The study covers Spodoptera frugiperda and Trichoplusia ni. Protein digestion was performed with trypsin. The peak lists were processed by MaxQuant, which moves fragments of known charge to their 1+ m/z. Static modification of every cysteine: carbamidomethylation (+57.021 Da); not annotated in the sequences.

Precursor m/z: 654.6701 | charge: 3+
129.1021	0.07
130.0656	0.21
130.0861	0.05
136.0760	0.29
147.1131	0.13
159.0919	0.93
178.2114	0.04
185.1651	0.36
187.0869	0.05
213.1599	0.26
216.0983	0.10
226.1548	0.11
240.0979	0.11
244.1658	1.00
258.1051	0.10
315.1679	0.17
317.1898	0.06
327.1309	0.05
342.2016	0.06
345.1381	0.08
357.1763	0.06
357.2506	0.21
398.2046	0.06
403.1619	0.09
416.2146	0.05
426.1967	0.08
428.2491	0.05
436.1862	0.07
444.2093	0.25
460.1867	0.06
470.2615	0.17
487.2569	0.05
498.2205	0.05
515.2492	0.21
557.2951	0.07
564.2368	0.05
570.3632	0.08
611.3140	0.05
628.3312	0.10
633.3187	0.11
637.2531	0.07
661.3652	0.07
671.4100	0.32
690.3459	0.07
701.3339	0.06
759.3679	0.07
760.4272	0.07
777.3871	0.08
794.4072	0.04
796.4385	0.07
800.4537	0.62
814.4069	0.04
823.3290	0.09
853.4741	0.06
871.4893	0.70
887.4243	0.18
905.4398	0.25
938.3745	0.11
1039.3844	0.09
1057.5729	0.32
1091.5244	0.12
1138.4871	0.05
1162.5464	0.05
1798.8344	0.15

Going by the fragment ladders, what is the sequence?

Converting the precursor at m/z 654.6701 (3+) to neutral mass gives 1960.988 Da.

The y series goes from the C-terminus, and its starting value is water plus a proton (19.018):
y1 147.1131: +128.0953 = K
y2 244.1658: +97.0527 = P
y3 357.2506: +113.0848 = L/I
y5 570.3632: +213.1126 = tentatively G + R, or N + V, order unknown
y6 671.4100: +101.0468 = T
y7 800.4537: +129.0437 = E
y8 871.4893: +71.0356 = A
y9 1057.5729: +186.0836 = W
Remainder from the last y ion to MH+: 904.42 = an open gap

b-ion series, N-terminus onward, starting at 1.007 (a proton):
b2 213.1599: +212.1526 = tentatively L/I + V, order unknown
b3 342.2016: +129.0417 = E
b4 470.2615: +128.0599 = Q
b5 633.3187: +163.0572 = Y
b6 690.3459: +57.0272 = G
b7 777.3871: +87.0412 = S
b8 905.4398: +128.0527 = Q
b9 1091.5244: +186.0846 = W
b10 1162.5464: +71.0220 = A

Sequence with mass gaps: {212.1526}EQYGSQWAET{213.1126}LPK. Read L as L or I.

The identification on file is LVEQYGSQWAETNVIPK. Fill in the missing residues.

Gap 212.1526 -> LV (212.152)
Gap 213.1126 -> NV (213.111)
Its calculated mass is 1960.989 Da, and the precursor gives 1960.988.

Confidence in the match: 0.99
Fragment assignments: y1 147.1131; y2 244.1658; y3 357.2506; y5 570.3632; y6 671.4100; y7 800.4537; y8 871.4893; y9 1057.5729; b2 213.1599; b3 342.2016; b4 470.2615; b5 633.3187; b6 690.3459; b7 777.3871; b8 905.4398; b9 1091.5244; b10 1162.5464; y1-H2O 129.1021; y1-NH3 130.0861; y2-H2O 226.1548; y8-H2O 853.4741; b7-H2O 759.3679; b8-H2O 887.4243; a2 185.1651; internal SQ 216.0983; internal TNV 315.1679; internal ETN-H2O 327.1309; internal ETN 345.1381; internal VEQ 357.1763; internal TNVI 428.2491; internal QYGS 436.1862; internal ETNV 444.2093; imm Y 136.0760; imm W 159.0919